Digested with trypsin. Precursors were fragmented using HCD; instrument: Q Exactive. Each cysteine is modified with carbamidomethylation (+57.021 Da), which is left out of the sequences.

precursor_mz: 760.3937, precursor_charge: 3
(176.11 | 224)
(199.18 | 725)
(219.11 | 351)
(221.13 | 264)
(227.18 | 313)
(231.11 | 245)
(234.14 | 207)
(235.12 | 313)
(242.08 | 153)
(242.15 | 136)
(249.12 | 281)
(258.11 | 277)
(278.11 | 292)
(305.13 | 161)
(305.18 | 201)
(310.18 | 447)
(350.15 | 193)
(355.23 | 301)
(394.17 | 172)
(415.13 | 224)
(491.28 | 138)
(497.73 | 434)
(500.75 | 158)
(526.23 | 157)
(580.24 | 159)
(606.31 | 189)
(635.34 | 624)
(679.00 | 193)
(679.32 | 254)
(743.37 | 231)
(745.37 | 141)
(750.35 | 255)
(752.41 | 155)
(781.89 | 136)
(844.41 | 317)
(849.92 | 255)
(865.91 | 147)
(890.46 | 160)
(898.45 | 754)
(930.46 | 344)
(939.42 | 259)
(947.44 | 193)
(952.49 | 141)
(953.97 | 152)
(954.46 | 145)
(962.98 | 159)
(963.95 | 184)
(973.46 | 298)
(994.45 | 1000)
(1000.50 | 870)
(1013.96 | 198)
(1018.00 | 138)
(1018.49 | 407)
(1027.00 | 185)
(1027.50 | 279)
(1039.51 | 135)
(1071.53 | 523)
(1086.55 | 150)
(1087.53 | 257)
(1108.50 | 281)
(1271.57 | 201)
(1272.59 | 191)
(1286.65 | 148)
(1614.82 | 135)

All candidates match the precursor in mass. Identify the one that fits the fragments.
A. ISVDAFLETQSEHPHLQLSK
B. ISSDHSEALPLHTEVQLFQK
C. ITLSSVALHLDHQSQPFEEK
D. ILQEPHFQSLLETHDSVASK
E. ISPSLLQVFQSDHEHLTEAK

Option: D; peptide: ILQEPHFQSLLETHDSVASK.

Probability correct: 0.99
Interpreted peaks: 199.18 -> a2, 227.18 -> b2, 234.14 -> y2, 305.18 -> y3, 355.23 -> b3, 491.28 -> y5, 606.31 -> y6, 743.37 -> y7, 844.41 -> y8, 849.92 -> y15++, 898.45 -> y16++, 953.97 -> y17-H2O++, 954.46 -> y17-NH3++, 962.98 -> y17++, 973.46 -> y9, 1018.00 -> y18-H2O++, 1018.49 -> y18-NH3++, 1027.00 -> y18++, 1027.50 -> y18++ M+1, 1086.55 -> y10, 1286.65 -> y12